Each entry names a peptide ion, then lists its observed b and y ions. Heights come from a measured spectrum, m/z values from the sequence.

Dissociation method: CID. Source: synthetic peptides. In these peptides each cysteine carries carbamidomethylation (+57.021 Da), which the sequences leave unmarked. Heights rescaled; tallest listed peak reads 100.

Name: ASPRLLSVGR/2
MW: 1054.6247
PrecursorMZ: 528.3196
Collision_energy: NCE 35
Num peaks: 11
175.119 15 y_1
412.230 10 b_4
418.241 20 y_4
441.264 100 b_9^2
449.285 30 y_8^2
492.801 10 y_9^2
638.398 15 b_6
644.409 35 y_6
725.430 5 b_7
824.499 15 b_8
881.520 40 b_9

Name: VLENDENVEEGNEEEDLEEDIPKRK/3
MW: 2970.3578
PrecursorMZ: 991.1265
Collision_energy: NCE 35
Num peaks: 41
321.227 3 y_5^2
342.202 3 b_3
443.261 4 y_7^2
456.245 2 b_4
507.783 2 y_8^2
528.362 18 y_4
564.325 10 y_9^2
571.272 6 b_5
621.838 5 y_10^2
641.446 24 y_5
686.359 6 y_11^2
700.315 3 b_6
750.881 6 y_12^2
756.473 4 y_6
814.358 5 b_7
815.402 8 y_13^2
872.423 7 y_14^2
885.515 6 y_7
900.934 31 y_15^2
913.426 14 b_8
965.455 39 y_16^2
1014.558 3 y_8
1029.977 100 y_17^2
1042.469 4 b_9
1079.511 40 y_18^2
1127.642 13 y_9
1136.532 60 y_19^2
1171.511 6 b_10
1201.054 44 y_20^2
1228.533 2 b_11
1242.669 3 y_10
1258.567 37 y_21^2
1315.589 74 y_22^2
1371.711 41 y_11
1380.110 87 y_23^2
1413.133 2 b_24^2
1436.652 3 y_24^2
1471.618 2 b_13
1500.754 2 y_12
1600.661 1 b_14
1844.730 3 b_16

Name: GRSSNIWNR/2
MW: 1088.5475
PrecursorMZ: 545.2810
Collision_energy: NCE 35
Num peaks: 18
175.119 31 y_1
214.130 19 b_2
289.162 21 y_2
301.162 10 b_3
388.194 3 b_4
401.204 5 b_7^2
438.720 8 y_7^2
458.225 28 b_8^2
475.241 81 y_3
502.237 26 b_5
516.770 14 y_8^2
588.325 41 y_4
615.321 78 b_6
702.368 21 y_5
789.400 40 y_6
801.400 55 b_7
876.432 100 y_7
915.443 65 b_8

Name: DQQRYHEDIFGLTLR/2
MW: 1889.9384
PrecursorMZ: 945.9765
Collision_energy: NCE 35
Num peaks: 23
528.253 2 b_4
536.726 2 b_8^2
559.356 1 y_5
695.313 3 b_11^2
706.425 2 y_6
751.855 2 b_12^2
760.404 1 y_12^2
802.379 2 b_13^2
819.509 38 y_7
824.434 2 y_13^2
828.375 2 b_6
858.921 1 b_14^2
888.463 100 y_14^2
934.536 6 y_8
957.417 10 b_7
1063.578 2 y_9
1072.444 31 b_8
1185.528 2 b_9
1200.637 4 y_10
1332.597 1 b_10
1363.700 5 y_11
1502.702 1 b_12
1716.834 2 b_14